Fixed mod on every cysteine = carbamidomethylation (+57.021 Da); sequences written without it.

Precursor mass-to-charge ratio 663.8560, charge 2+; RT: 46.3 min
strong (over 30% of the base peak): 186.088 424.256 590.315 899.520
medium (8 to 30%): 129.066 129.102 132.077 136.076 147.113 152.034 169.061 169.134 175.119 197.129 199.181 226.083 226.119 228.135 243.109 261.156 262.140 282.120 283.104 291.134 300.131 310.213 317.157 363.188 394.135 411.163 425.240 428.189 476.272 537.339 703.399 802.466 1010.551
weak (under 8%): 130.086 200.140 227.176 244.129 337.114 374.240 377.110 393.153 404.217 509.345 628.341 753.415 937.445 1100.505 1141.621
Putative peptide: GQNQPVLNITN[+0.9840]K
Match confidence: very high, 99%
Alternative assignments: none close
Modifications: deamidation on N11
Elemental formula: C56H95N17O20
Monoisotopic mass: 1325.6939 Da
Explained intensity: 68%
Order not fixed by the main ion series: G1-Q2
Identified fragments:
129.102,y1-H2O
130.086,y1-NH3
147.113,y1
169.061,b2-NH3
169.134,internal PV-CO
186.088,b2
197.129,internal PV
200.140,internal LN-CO
226.119,internal QP
228.135,internal LN
243.109,internal QN
244.129,y2-H2O
262.140,y2
282.120,b3-H2O
283.104,b3-NH3
300.131,b3
310.213,internal PVL
363.188,y3
411.163,b4-NH3
424.256,internal PVLN
428.189,b4
476.272,y4
537.339,internal PVLNI
590.315,y5
703.399,y6
802.466,y7
899.520,y8
1010.551,y9-NH3
1141.621,y10

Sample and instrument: The sample was prepared from Homo sapiens. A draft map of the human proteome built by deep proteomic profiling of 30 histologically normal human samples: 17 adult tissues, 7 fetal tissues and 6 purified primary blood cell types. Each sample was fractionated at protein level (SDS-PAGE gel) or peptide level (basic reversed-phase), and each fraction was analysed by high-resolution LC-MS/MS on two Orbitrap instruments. Sample conditions: clinical group: histologically normal; time: fetal; material: liver; extract: basic reversed-phase peptide fractionation; method: basic reversed-phase fractionation, LTQ Orbitrap Elite; fraction: 19. Digestion enzyme: trypsin. Dissociation method: HCD.